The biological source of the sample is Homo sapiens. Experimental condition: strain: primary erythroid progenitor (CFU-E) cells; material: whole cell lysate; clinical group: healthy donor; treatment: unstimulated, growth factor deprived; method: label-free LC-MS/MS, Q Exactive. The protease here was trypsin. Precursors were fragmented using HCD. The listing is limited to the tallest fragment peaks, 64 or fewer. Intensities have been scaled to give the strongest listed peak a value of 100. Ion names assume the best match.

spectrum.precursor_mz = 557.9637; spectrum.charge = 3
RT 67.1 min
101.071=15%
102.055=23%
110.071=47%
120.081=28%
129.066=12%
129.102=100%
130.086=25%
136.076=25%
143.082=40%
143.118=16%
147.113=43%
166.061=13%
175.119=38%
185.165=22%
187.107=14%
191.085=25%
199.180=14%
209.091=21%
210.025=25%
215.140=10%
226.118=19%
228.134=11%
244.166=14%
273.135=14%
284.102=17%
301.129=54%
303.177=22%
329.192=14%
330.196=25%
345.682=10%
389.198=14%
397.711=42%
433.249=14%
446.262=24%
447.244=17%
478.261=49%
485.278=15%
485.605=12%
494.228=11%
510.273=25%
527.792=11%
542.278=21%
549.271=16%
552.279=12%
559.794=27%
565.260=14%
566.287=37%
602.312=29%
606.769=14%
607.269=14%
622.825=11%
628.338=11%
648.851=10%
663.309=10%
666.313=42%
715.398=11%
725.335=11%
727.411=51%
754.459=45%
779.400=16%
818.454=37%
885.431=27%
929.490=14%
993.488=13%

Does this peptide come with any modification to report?
Yes, list oxidation on M13.

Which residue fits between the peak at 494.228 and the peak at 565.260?
The residue mass of alanine (A) is 71.037, which matches the gap of 71.032.

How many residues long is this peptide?
Residues: 15.

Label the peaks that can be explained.
147.113 = y1 +K; 494.228 = y4 +EM[Oxidation]A; 565.260 = y5 +A; 666.313 = y6 +T; 779.400 = y7 +I; 993.488 = y9 +DV; 397.711 = b7(2+); 447.244 = b8(2+) +V; 129.102 = y1-18; 130.086 = y1-17; 602.312 = y6-64; 715.398 = y7-64; 929.490 = y9-64; 226.118 = b2-17; 549.271 = b5-17; 389.198 = b7-17(2+); 552.279 = p-17(3+); 102.055 = immonium E; 110.071 = immonium H

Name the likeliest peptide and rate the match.
NKVSHIDVITAEM[Oxidation]AK (prob. 0.99)

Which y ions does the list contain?
y1, y4, y5, y6, y7 and y9.

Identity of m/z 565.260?
The peak at m/z 565.260 is the ion y5, which here means the last 5 residues (AEMAK), charge 1+.

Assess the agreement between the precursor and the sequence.
Against the calculated m/z of 557.9627, the error is +1.9 ppm.

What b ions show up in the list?
b7 and b8.